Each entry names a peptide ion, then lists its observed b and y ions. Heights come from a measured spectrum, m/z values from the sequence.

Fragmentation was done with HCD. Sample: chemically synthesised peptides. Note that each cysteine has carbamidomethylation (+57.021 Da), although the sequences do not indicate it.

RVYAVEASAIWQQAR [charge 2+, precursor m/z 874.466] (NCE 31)
175.119 77.00% "y(1)";
246.156 7.00% "y(2)";
256.177 10.00% "b(2)";
419.240 9.00% "b(3)";
474.251 7.00% "b(9)(2+)";
490.277 18.01% "b(4)";
502.273 7.00% "y(4)";
589.346 18.01% "b(5)";
623.833 9.00% "b(11)(2+)";
688.353 27.00% "y(5)";
718.388 74.02% "b(6)";
789.425 10.00% "b(7)";
872.474 7.00% "y(7)";
876.457 11.00% "b(8)";
947.495 52.98% "b(9)";
959.506 26.00% "y(8)";
1030.543 83.01% "y(9)";
1060.579 100.00% "b(10)";
1159.585 36.01% "y(10)";
1246.658 38.99% "b(11)";
1258.654 36.01% "y(11)";
1329.691 30.00% "y(12)";
1374.716 24.00% "b(12)";
1492.754 37.01% "y(13)";
1573.812 11.00% "b(14)";
1591.823 28.00% "y(14)"

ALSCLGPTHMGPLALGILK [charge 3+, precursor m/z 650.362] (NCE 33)
147.113 23.00% "y(1)";
185.128 56.98% "b(2)";
260.197 41.99% "y(2)";
272.160 12.00% "b(3)";
373.281 5.00% "y(3)";
412.784 2.00% "y(8)(2+)";
430.302 27.00% "y(4)";
432.191 5.00% "b(4)";
543.386 18.99% "y(5)";
545.275 1.00% "b(5)";
575.344 28.00% "y(11)(2+)";
611.789 6.00% "b(12)(2+)";
614.424 12.00% "y(6)";
625.868 4.00% "y(12)(2+)";
674.394 30.00% "y(13)(2+)";
702.905 93.99% "y(14)(2+)";
727.508 2.00% "y(7)";
759.447 56.01% "y(15)(2+)";
824.560 20.00% "y(8)";
839.463 27.00% "y(16)(2+)";
881.582 62.99% "y(9)";
882.979 100.00% "y(17)(2+)";
1012.622 39.99% "y(10)";
1149.681 12.00% "y(11)";
1222.571 7.00% "b(12)";
1250.729 4.00% "y(12)";
1335.655 6.00% "b(13)";
1347.782 2.00% "y(13)";
1404.803 4.00% "y(14)"

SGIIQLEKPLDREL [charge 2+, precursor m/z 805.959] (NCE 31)
258.145 20.84% "b(3)";
371.229 16.66% "b(4)";
417.246 29.17% "y(3)";
499.287 25.00% "b(5)";
500.277 8.33% "y(8)(2+)";
532.273 8.33% "y(4)";
620.848 16.66% "y(10)(2+)";
675.891 4.17% "b(12)(2+)";
677.390 8.33% "y(11)(2+)";
740.412 8.33% "b(13)(2+)";
741.414 16.66% "b(7)";
742.409 100.00% "y(6)";
869.509 4.17% "b(8)";
870.504 54.15% "y(7)";
999.547 45.83% "y(8)";
1112.631 37.50% "y(9)";
1194.673 4.17% "b(11)";
1240.690 29.17% "y(10)"

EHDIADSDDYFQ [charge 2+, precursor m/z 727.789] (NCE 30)
147.076 100.00% "y(1)";
267.109 5.00% "b(2)";
294.145 35.01% "y(2)";
382.136 13.00% "b(3)";
495.220 7.00% "b(4)";
499.689 4.00% "b(9)(2+)";
566.257 7.00% "b(5)";
681.284 8.00% "b(6)";
768.316 3.00% "b(7)";
883.343 4.00% "b(8)";
998.370 31.01% "b(9)";
1161.433 30.00% "b(10)";
1308.501 8.00% "b(11)"

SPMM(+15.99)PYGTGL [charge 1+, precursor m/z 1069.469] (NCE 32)
185.092 4.00% "b(2)";
189.123 4.00% "y(2)";
290.171 3.00% "y(3)";
316.133 22.00% "b(3)";
347.193 6.00% "y(4)";
463.168 50.98% "b(4)";
510.256 5.00% "y(5)";
560.221 3.00% "b(5)";
607.309 100.00% "y(6)";
723.284 7.00% "b(6)";
754.344 7.00% "y(7)";
780.305 5.00% "b(7)";
881.353 5.00% "b(8)";
982.437 4.00% "y(9)"

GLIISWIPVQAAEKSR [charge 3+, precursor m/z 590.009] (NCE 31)
171.113 9.00% "b(2)";
175.119 3.00% "y(1)";
284.197 27.00% "b(3)";
390.246 3.00% "y(3)";
395.214 3.00% "y(7)(2+)";
397.281 2.00% "b(4)";
444.749 1.00% "y(8)(2+)";
493.275 77.98% "y(9)(2+)";
519.289 3.00% "y(4)";
549.817 21.00% "y(10)(2+)";
642.857 6.00% "y(11)(2+)";
661.363 9.00% "y(6)";
686.373 18.99% "y(12)(2+)";
742.915 6.00% "y(13)(2+)";
789.421 14.00% "y(7)";
799.457 2.00% "y(14)(2+)";
888.490 6.00% "y(8)";
985.543 100.00% "y(9)";
1098.627 4.00% "y(10)"

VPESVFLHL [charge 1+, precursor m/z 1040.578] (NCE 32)
197.128 11.00% "b(2)";
269.161 100.00% "y(2)";
326.171 11.00% "b(3)";
382.245 16.00% "y(3)";
413.203 37.01% "b(4)";
512.271 17.00% "b(5)";
529.313 21.00% "y(4)";
659.340 27.00% "b(6)";
772.424 21.00% "b(7)";
909.483 21.00% "b(8)";
941.509 18.99% "y(8)"

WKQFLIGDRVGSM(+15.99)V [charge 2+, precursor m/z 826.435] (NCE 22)
315.182 33.33% "b(2)";
816.477 33.33% "b(6)";
836.393 100.00% "y(8)";
949.477 33.33% "y(9)";
1337.688 66.65% "y(12)"

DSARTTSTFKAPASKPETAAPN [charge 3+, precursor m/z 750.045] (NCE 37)
133.061 7.00% "y(1)";
203.066 1.00% "b(2)";
230.114 100.00% "y(2)";
301.151 7.00% "y(3)";
430.204 2.00% "b(4)";
531.252 1.00% "b(5)";
583.794 18.99% "b(11)(2+)";
632.300 4.00% "b(6)";
699.331 3.00% "y(7)";
711.355 3.00% "b(14)(2+)";
719.332 3.00% "b(7)";
775.402 5.00% "b(15)(2+)";
820.380 12.00% "b(8)";
967.448 20.00% "b(9)";
974.492 1.00% "b(19)(2+)";
985.495 5.00% "y(10)";
1010.011 3.00% "b(20)(2+)";
1082.548 5.00% "y(11)";
1095.543 11.00% "b(10)";
1166.580 8.00% "b(11)"

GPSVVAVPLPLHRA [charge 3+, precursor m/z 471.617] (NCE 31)
155.081 11.00% "b(2)";
242.114 10.00% "b(3)";
246.156 1.00% "y(2)";
297.180 34.01% "y(5)(2+)";
341.182 3.00% "b(4)";
353.722 2.00% "y(6)(2+)";
383.215 11.00% "y(3)";
402.248 23.00% "y(7)(2+)";
440.250 2.00% "b(5)";
451.782 6.00% "y(8)(2+)";
487.301 1.00% "y(9)(2+)";
496.299 9.00% "y(4)";
511.287 8.00% "b(6)";
536.835 2.00% "y(10)(2+)";
593.352 100.00% "y(5)";
610.356 16.00% "b(7)";
706.436 6.00% "y(6)";
707.409 4.00% "b(8)";
803.489 56.01% "y(7)";
902.557 3.00% "y(8)";
973.594 4.00% "y(9)"